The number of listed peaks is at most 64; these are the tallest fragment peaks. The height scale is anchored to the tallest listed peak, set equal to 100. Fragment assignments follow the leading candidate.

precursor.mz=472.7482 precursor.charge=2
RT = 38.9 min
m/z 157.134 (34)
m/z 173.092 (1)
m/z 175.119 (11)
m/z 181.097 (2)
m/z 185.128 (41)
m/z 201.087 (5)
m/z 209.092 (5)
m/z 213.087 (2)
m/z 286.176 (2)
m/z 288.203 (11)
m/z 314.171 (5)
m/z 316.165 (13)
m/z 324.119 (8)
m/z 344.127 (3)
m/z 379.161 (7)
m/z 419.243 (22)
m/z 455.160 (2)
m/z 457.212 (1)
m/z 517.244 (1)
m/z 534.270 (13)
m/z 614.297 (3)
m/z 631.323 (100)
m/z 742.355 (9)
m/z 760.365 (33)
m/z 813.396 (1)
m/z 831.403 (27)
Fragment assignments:
a2: 157.134
int. AE-CO: 173.092
y1: 175.119
b2: 185.128
int. AE: 201.087
int. PD: 213.087
a3: 286.176
y2: 288.203
b3: 314.171
y5++: 316.165
int. PDM: 344.127
y3: 419.243
int. PDML: 457.212
y4-NH3: 517.244
y4: 534.270
y5-NH3: 614.297
y5: 631.323
y6-H2O: 742.355
y6: 760.365
y7-H2O: 813.396
y7: 831.403
Best candidate: LAEPDMLR [99%]
Mods: none
Intensity explained: 94%
Bond coverage: 7 of 7
From protein: Origin recognition complex subunit 6 (ORC6, Q9Y5N6)
Protein's organism: Homo sapiens
Observed mass: 943.482 Da
Residues the ladder does not order: none

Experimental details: The specimen is from Homo sapiens. MS/MS fragmentation: HCD.